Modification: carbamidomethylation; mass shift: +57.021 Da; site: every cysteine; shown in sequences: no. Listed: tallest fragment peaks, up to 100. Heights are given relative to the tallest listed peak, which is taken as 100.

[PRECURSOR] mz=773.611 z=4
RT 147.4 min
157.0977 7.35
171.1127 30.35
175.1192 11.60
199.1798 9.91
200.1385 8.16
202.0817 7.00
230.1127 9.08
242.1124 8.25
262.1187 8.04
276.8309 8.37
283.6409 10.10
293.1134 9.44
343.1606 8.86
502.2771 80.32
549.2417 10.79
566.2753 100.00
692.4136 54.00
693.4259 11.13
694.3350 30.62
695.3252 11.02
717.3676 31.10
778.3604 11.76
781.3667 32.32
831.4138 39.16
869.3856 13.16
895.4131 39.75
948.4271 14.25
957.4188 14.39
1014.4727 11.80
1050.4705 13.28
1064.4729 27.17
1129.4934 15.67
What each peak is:
y1 +R: 175.1192
y4 +PFM(+15.99): 566.2753
y4^2+: 283.6409
y5 +Q: 694.3350
y6 +S: 781.3667
y7 +N: 895.4131
b2 +AV: 171.1127
b18^3+: 695.3252
y4-CH4SO: 502.2771
y6-CH4SO: 717.3676
y7-CH4SO: 831.4138
int(GGLD): 343.1606
Assignment: AVYECLRGGLDFTKDDENINSQPFM(+15.99)R
Probability: 30%
Other possibilities: AVYECLRGGLDFTKDDENINSQP(+15.99)FMR, 5%; another sequence or form, 65%
Observed mass: 3090.415 Da

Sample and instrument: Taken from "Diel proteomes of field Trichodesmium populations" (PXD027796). Experimental condition: organism: Trichodesmium; material: colonies of mixed morphology; setting: open ocean surface, subtropical Atlantic; extract: SDS protein extract, tryptic digest. Digestion was done with trypsin. Tandem mass spectra were obtained on Q Exactive HF.